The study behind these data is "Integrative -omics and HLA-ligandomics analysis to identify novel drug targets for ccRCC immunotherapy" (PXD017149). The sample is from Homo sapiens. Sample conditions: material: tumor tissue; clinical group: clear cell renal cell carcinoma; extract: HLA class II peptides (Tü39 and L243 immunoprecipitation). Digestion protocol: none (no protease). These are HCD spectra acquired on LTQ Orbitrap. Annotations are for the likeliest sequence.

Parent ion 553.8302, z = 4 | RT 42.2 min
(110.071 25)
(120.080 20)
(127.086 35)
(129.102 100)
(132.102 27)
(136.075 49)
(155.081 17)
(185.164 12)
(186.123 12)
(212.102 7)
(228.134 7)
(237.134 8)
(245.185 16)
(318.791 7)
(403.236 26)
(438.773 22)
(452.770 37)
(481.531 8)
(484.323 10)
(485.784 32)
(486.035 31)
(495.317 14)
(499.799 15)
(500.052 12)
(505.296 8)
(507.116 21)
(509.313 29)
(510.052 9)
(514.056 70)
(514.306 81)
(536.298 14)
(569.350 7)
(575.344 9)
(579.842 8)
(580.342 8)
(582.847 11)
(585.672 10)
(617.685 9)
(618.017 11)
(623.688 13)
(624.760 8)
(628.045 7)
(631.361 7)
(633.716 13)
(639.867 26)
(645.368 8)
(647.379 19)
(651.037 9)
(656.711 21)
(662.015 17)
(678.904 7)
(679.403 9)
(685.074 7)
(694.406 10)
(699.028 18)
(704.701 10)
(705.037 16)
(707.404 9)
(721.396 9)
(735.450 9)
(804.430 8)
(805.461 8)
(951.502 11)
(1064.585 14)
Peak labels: 132.102 (y1), 245.185 (y2), 155.081 (b2), 212.102 (b3), 805.461 (b8), 403.236 (b8²⁺), 452.770 (b9²⁺), 509.313 (b10²⁺), 582.847 (b11²⁺), 639.867 (b12²⁺), 721.396 (b13²⁺), 585.672 (b16³⁺), 623.688 (b17³⁺), 656.711 (b18³⁺), 694.406 (b19³⁺), 631.361 (b12-NH3²⁺), 127.086 (a2), 110.071 (immonium H), 120.080 (immonium F), 136.075 (immonium Y)
Candidates, best first:
1) GPGTKKVHVIFNYKGKNVLI [very strong]
Molecular formula: C104H170N28O25
Calculated mass: 2211.2892 Da
Error: +1.1 ppm
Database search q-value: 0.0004
Taxon: Homo sapiens
Precursor neutral mass: 2211.292 Da
Order not fixed by the main ion series: G1-P2, T4-H8, K14-K16